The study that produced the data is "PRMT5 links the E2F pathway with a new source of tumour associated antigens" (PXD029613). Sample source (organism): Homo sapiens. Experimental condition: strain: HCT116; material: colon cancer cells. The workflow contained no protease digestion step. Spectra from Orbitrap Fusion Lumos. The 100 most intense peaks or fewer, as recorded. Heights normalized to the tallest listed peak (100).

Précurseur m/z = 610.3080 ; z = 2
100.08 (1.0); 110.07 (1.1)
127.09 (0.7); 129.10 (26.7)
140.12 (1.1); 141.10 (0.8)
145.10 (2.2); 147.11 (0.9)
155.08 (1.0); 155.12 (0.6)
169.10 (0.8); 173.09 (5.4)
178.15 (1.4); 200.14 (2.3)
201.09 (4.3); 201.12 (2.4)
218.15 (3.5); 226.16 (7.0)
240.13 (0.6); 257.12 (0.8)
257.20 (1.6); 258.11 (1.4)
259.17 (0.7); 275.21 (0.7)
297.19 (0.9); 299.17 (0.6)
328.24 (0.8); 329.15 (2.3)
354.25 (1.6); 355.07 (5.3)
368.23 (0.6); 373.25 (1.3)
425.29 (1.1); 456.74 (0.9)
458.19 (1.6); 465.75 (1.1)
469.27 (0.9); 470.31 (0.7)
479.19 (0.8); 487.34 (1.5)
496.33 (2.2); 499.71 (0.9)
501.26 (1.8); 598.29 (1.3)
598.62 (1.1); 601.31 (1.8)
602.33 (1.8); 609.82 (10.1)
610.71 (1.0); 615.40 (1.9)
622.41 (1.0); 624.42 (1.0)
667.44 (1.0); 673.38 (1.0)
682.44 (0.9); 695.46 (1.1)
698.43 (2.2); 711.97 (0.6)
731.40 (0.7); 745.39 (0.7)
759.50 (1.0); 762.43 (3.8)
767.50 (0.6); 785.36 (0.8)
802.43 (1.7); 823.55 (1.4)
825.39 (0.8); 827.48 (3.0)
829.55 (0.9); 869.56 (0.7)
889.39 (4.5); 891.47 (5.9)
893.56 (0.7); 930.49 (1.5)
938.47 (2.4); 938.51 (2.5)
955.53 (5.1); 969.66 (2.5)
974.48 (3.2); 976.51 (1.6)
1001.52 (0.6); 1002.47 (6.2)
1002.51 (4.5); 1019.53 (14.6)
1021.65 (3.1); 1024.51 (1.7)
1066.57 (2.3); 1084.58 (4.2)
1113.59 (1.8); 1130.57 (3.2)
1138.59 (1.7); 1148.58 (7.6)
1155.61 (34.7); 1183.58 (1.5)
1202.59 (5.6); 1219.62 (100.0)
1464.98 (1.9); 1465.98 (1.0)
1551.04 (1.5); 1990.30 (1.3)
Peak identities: y2+ +KA at 218.15, y4+ +RI at 487.34, y5+ +Q at 615.40, y6+ +M[Oxidation] at 762.43, y7+ +E at 891.47, y8+ +Q at 1019.53, y9+ +E at 1148.58, b2+ +AE at 201.09, b3+ +Q at 329.15, b4+ +E at 458.19, b7+ +M[Oxidation]QR at 889.39, b8+ +I at 1002.47, b9+ +K at 1130.57, y2-H2O+ at 200.14, y2-NH3+ at 201.12, y4-NH3+ at 470.31, y6-CH4SO+ at 698.43, y7-CH4SO+ at 827.48, y8-CH4SO+ at 955.53, y8-H2O+ at 1001.52, y8-NH3+ at 1002.51, y8-H2O++ at 501.26, y9-CH4SO+ at 1084.58, b7-CH4SO+ at 825.39, b8-CH4SO+ at 938.47, b9-CH4SO+ at 1066.57, a2+ at 173.09, a8+ at 974.48, prec-H2O++ at 601.31, prec+ at 1219.62
Sequence: AEQEM[Oxidation]QRIKA, probability 99%
Chemical formula: C49H86N16O18S
Precursor error: -1.0 ppm
Cleavages seen: 9 of 9
Protein match: Merlin (NF2, P35240)
Species: Homo sapiens
Stretches of unproven order: none